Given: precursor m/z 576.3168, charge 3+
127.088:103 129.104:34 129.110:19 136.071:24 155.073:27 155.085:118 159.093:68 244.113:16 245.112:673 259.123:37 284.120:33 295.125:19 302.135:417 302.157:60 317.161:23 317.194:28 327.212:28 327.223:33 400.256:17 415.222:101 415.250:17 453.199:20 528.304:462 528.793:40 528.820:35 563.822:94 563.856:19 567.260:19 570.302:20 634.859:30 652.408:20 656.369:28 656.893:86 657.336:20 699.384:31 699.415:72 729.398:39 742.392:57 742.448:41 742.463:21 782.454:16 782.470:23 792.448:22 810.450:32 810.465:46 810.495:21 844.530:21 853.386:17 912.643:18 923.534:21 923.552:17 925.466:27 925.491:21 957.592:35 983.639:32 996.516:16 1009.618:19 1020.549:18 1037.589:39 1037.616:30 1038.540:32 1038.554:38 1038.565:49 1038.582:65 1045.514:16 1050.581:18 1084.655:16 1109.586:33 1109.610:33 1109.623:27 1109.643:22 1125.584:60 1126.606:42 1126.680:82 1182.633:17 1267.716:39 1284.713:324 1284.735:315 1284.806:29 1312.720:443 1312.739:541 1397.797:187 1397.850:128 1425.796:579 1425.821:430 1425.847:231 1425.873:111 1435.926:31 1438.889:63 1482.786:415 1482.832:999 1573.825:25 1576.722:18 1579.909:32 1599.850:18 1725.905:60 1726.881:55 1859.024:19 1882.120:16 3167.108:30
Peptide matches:
1. IGRSVRGTLDAWIGPE: high
Theoretical neutral mass: 1725.9162 Da
Precursor mass error: +7.1 ppm
Explained intensity: 54%
Bonds covered: 8 of 15
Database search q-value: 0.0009
Measured neutral mass: 1725.929 Da
Residues whose order the peaks leave open: I1-R3, V5-D10
Assigned peaks: b14 (1482.832), y2 (245.112), b13 (1425.796), b10²⁺ (528.304), b12 (1312.720), y3 (302.135), a12 (1284.713), a13 (1397.797), internal GP (155.085), internal GP-CO (127.088), y4 (415.222), b11²⁺ (563.822), Imm-W (159.093), b10-NH3 (1038.565), b8-NH3 (810.465), b11 (1126.606), b10-H2O (1037.589), y3-H2O (284.120), b11-NH3 (1109.610), b15 (1579.909), b3 (327.212), b9-NH3 (923.534), y12²⁺ (657.336), b6-NH3 (652.408), parent-H2O³⁺ (570.302)

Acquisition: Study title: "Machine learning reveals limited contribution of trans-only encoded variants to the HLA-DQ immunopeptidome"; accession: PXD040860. In terms of species, the sample is from Homo sapiens. Recorded for this sample: run type: fraction series; strain: IHW09063; material: HLA-homozygous B lymphoblastoid cells; medium: RPMI with 15% fetal bovine serum and sodium pyruvate; extract: HLA-DQ-bound peptides (SPVL3 antibody affinity eluate); fraction: RP-HPLC fraction 23. Was there a digestion step? No, the peptides were measured without protease treatment. The mass spectrometer used for acquisition was TripleTOF 5600.